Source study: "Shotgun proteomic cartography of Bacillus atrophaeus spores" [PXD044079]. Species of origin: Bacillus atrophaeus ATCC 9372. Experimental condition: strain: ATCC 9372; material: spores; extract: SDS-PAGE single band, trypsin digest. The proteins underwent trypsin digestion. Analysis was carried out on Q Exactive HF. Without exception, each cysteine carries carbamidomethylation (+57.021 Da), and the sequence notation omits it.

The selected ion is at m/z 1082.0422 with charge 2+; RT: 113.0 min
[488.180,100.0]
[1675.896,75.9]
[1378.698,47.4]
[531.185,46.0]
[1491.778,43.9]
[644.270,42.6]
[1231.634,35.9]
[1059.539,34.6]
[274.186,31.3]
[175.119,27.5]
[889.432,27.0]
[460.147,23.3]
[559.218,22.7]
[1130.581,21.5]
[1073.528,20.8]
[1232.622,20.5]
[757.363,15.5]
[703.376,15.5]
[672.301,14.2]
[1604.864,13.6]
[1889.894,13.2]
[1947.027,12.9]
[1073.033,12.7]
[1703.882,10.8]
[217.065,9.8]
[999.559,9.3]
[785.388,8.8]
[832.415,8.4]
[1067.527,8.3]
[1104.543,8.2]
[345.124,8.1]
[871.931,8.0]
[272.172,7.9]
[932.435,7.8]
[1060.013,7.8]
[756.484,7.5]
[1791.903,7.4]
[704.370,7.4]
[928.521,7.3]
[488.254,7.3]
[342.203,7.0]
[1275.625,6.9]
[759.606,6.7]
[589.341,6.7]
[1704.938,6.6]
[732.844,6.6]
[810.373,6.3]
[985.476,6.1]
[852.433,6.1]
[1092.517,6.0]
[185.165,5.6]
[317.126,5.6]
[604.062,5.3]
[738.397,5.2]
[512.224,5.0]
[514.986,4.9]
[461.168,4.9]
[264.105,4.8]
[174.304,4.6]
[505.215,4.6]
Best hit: M(ox)S(-h2o)GVDAIIFTAGIGENSVEVR
ID confidence: 70%
Next best: M(ox)SGVD(-h2o)AIIFTAGIGENSVEVR (20%)
Protein match: Acetate kinase (ackA, A0ABN3ZCA5)
Measured neutral mass: 2162.070 Da
Ion assignments (first sequence): {"y1": 175.119, "b2": 217.065, "y2": 274.186, "b5": 488.180, "b6": 559.218, "b7": 672.301, "y6": 703.376, "b8": 785.388, "y7": 832.415, "y8": 889.432, "y10": 1059.539, "parent-H2O²⁺": 1073.033, "parent-NH3²⁺": 1073.528, "b11": 1104.543, "y11": 1130.581, "y12": 1231.634, "y13": 1378.698, "y14": 1491.778, "y15": 1604.864, "y16": 1675.896, "b19": 1889.894, "y19": 1947.027}